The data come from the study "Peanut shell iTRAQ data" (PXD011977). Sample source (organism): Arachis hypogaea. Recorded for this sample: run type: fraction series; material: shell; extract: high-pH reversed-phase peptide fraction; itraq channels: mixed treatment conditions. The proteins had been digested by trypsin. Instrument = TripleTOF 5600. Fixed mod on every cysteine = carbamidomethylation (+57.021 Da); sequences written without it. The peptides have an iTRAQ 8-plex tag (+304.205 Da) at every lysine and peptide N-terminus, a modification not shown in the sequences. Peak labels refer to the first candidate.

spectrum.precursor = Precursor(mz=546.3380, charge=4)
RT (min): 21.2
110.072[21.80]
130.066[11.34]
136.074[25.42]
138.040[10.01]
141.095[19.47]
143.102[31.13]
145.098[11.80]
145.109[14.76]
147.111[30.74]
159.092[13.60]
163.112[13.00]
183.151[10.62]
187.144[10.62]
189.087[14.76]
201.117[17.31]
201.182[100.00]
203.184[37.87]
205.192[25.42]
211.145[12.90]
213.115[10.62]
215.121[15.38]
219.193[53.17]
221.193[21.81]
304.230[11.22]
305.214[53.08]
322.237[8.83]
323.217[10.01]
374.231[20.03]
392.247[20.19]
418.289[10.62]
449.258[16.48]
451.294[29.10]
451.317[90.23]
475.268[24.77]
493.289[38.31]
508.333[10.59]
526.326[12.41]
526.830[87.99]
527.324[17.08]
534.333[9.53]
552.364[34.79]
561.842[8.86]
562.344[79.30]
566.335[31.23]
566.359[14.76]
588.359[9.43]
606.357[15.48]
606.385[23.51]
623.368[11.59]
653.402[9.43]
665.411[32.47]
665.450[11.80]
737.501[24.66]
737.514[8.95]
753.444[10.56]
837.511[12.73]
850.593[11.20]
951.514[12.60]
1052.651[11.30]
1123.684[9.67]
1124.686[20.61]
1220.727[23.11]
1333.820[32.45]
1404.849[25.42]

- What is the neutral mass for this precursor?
  Subtract 1.00728 from the m/z and multiply the result by 4: 2181.323 Da.

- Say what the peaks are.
  451.317 = y1 +K; 566.335 = y2 +D; 665.411 = y3 +V; 623.368 = y9^2; 737.514 = b1 +K; 850.593 = b2 +L; 1052.651 = b4 +SD; 526.830 = b4^2; 1123.684 = b5 +A; 562.344 = b5^2; 1220.727 = b6 +P; 1333.820 = b7 +L; 1404.849 = b8 +A

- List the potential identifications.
  1. KLSDAPLAIVDK, very high, 99%